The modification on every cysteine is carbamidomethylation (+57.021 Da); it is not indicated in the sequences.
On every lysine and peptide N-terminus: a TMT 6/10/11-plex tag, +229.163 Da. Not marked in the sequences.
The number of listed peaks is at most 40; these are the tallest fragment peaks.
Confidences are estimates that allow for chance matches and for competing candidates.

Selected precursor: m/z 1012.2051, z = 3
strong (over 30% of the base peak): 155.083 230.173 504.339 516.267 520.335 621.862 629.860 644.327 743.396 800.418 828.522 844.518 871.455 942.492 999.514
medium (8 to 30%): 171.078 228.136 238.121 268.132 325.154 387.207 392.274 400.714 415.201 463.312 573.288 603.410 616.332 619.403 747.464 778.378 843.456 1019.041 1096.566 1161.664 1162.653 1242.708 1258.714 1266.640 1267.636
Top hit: unassigned
Observed mass: 3033.593 Da

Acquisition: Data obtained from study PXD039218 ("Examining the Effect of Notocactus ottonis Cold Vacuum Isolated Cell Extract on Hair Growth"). Sample details: organism: Mus musculus; material: skin; treatment: vehicle (propylene glycol, ethanol, water); time: 1 week; fraction: 4. Digestion protease: trypsin. The mass spectrometer used was Q Exactive, with HCD as the fragmentation method.